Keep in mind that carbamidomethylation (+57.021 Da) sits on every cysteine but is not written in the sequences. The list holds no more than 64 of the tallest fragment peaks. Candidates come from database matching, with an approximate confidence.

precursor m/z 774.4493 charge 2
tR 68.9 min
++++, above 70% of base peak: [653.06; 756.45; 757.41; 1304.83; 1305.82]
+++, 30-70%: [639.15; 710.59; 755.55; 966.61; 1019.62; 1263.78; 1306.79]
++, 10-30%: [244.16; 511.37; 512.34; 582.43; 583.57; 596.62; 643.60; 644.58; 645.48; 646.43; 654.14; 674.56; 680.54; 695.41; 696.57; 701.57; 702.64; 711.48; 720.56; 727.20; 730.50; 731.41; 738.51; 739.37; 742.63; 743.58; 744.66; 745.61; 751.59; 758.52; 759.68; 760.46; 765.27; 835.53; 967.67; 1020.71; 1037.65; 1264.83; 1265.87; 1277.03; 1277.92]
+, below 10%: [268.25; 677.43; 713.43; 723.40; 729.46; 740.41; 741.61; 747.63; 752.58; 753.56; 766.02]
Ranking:
1) KRPSLPSSPSPGLPK, probability 0.99
Mods: none; Formula: C69H118N20O20; Calculated monoisotopic mass: 1546.8831 Da; Precursor mass error: +0.6 ppm; Intensity explained: 47%; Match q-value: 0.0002; Order not shown by the fragments: P3-L5, P6-S8, P9-S10, P11-L13, P14-K15
Explained peaks: b(13) (1304.83), b(13)^2 (653.06), b(13) iso1 (1305.82), y(14)^2 (710.59), y(13) (1263.78), b(10)-H2O (1019.62), y(10) (966.61), y(5) (511.37), y(13) iso1 (1264.83), b(5) (582.43), b(10)-H2O iso1 (1020.71), y(2) (244.16), a(7) (738.51), y(7) (695.41), b(14)^2 or y(14)-H2O^2 (701.57), b(10) (1037.65), b(8)-H2O (835.53), y(10) iso1 (967.67), y(5) iso1 (512.34), b(5) iso1 (583.57), b(2)-NH3 (268.25), y(7)-H2O (677.43)

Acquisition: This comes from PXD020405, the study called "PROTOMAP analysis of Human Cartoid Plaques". Sample origin: Homo sapiens. Experimental condition: material: carotid atherosclerotic plaque tissue; clinical group: carotid atherosclerosis; method: SDS-PAGE in-gel tryptic digest, label-free LC-MS/MS; fraction: gel band 10. Proteins were proteolysed with trypsin. Peptides were fragmented with CID. MS2 resolution: low (0.5 m/z tolerance).